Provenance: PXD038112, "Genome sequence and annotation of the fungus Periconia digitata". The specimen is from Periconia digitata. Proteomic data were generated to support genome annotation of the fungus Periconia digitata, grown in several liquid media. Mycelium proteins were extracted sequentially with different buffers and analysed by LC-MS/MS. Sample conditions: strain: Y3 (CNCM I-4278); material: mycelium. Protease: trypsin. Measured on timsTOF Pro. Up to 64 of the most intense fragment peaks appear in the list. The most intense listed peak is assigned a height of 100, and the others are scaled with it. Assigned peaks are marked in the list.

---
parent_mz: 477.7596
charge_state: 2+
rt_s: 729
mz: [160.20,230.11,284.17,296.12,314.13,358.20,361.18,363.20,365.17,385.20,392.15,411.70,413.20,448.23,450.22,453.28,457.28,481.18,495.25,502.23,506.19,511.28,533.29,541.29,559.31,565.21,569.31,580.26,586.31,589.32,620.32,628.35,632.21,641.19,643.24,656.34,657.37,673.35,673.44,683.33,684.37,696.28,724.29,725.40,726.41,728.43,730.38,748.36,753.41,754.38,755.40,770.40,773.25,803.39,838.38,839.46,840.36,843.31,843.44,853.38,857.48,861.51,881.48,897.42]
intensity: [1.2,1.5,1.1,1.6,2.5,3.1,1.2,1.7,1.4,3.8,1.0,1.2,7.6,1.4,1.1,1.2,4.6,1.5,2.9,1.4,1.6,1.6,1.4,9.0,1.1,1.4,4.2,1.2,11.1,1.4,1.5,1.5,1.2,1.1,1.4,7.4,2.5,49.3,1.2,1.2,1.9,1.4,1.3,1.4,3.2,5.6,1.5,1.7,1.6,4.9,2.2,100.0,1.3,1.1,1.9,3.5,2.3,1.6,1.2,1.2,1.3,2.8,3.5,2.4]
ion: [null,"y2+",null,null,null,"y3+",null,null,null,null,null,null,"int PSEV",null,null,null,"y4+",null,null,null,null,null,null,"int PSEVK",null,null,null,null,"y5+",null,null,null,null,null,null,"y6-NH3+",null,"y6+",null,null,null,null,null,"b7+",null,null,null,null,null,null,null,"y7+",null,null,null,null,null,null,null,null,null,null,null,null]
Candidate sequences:
1) AIPSEVKPN, probability 0.98
PTMs: none
Formula: C42H71N11O14
Calculated mass: 953.5182 Da
Mass error: -14.2 ppm
Bond coverage: 6 of 8
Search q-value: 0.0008
Taxon: Periconia digitata